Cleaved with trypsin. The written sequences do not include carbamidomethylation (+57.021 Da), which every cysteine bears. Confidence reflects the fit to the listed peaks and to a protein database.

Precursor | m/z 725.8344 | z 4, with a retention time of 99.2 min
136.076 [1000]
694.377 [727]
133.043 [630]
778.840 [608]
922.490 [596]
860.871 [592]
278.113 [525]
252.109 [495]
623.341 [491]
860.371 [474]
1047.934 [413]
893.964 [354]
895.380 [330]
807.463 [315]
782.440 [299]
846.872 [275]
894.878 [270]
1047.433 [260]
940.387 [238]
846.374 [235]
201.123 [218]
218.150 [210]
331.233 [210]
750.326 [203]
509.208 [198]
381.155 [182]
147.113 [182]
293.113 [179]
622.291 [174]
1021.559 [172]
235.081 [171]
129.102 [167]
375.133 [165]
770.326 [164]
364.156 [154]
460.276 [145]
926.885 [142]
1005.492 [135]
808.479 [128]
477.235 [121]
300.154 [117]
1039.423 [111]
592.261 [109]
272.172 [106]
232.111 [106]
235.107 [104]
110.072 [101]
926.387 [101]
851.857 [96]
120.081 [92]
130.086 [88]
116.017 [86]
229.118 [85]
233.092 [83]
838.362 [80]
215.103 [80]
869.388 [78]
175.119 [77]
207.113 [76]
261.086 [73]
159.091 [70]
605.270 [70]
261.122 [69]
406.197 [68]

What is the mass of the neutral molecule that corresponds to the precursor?
The neutral mass is 2899.308 Da, from (m/z − 1.00728) × 4.

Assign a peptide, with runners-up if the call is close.
NHEQLEGNERYEGYCVDLAYEIAK (very high)

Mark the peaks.
147.113,y1
218.150,y2
331.233,y3
460.276,y4
623.341,y5
694.377,y6
807.463,y7
922.490,y8
1021.559,y9
252.109,b2
381.155,b3
509.208,b4
622.291,b5
750.326,b12++
778.840,b13++
860.371,b14++
940.387,b15++
1047.433,b17++
129.102,y1-H2O
130.086,y1-NH3
201.123,y2-NH3
235.081,b2-NH3
605.270,b5-NH3
770.326,b13-NH3++
851.857,b14-NH3++
207.113,AY-CO internal
215.103,VD internal
229.118,DL internal
235.107,AY internal
293.113,YE internal
300.154,LEG internal
375.133,CVD internal
406.197,YEI internal
477.235,LAYE internal
110.072,imm H
133.043,imm C(cam)
136.076,imm Y
860.871,b14++ M+1
1047.934,b17++ M+1

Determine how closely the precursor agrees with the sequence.
The error is +0.1 ppm relative to the theoretical m/z of 725.8343.

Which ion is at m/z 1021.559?
The peak at m/z 1021.559 is the ion y9, which here means the last 9 residues (VDLAYEIAK), charge 1+.